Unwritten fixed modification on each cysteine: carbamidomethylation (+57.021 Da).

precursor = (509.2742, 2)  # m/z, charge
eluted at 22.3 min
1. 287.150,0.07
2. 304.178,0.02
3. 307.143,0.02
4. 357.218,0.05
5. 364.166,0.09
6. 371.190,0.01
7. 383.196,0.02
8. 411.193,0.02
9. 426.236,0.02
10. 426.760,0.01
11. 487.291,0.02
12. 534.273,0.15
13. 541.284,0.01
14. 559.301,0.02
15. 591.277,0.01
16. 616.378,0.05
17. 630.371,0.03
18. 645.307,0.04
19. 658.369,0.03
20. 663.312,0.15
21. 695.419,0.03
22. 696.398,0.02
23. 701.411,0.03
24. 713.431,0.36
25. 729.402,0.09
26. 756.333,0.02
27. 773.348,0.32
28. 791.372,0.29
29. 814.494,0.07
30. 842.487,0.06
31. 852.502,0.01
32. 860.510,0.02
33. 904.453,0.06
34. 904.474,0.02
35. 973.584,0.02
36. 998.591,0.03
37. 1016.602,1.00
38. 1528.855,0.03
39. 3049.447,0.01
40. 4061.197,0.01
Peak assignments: 307.143 y(2), 364.166 y(3), 534.273 y(5), 663.312 y(6), 791.372 y(7), 904.453 y(8), 645.307 y(6)-H2O, 371.190 internal IQE
Candidate peptides:
#1 IIQEGLGCK (confidence 65%)
#2 LIQEGIGCK (confidence 35%)
The sequence fits with Ile and with Leu.
Neutral mass: 1016.534 Da
Further peaks fit a co-eluting peptide: FRPGTVALR/2 at m/z 508.80, with 304.178 b(2), 559.301 b(5), 616.378 y(6), 658.369 b(6), 713.431 y(7), 729.402 b(7), 842.487 b(8)

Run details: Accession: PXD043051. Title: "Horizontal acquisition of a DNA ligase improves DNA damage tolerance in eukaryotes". Sample source (organism): Adineta vaga. Conditions of this sample: material: whole animal soluble protein extract. The digesting enzyme was trypsin. Instrument = timsTOF Pro.